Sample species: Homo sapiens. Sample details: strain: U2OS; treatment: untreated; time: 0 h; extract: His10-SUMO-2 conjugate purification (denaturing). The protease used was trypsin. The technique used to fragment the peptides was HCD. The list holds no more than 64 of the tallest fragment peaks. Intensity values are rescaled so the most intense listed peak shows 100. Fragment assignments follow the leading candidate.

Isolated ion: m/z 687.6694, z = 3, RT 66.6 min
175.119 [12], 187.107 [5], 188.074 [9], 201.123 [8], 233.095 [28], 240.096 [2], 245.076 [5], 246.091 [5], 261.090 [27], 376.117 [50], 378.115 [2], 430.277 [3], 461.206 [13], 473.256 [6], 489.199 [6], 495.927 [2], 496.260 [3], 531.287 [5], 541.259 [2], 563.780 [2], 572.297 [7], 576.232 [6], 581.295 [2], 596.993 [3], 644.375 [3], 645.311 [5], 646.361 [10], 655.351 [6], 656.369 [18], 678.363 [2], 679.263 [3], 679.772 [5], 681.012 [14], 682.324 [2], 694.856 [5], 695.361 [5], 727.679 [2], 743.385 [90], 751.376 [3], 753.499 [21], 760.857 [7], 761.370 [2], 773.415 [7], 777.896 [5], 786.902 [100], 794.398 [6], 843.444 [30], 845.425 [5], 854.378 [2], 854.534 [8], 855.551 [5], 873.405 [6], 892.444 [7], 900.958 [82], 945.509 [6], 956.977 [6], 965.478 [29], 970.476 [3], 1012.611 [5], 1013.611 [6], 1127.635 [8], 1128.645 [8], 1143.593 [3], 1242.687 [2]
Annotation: 786.90 y14++, 743.39 y13++, 900.96 y16++, 376.12 b3, 843.44 y15++, 965.48 y17++, 233.10 a2, 261.09 b2, 461.21 a4, 175.12 y1, 646.36 y5, 201.12 int. IS, 572.30 y10-H2O++, 892.44 y16-NH3++, 473.26 y8++, 576.23 b5, 489.20 b4, 945.51 y8, 245.08 int. ED, 695.36 y12++ M+1, 777.90 y14-H2O++, 187.11 int. SV, 694.86 y12++, 541.26 int. PVQTD, 581.30 y10++
Sequence: MEDISPVQTDALDSVRER
Match probability: 99%
Other candidates: -
Molecular formula: C84H141N25O33S
Calculated mass: 2059.9844 Da
Share of listed intensity explained: 72%
Cleavages seen: 10 of 17
Protein's organism: Homo sapiens
Measured neutral mass: 2059.986 Da
Order not fixed by the main ion series: V7-Q8, T9-D10, A11-D13, S14-E17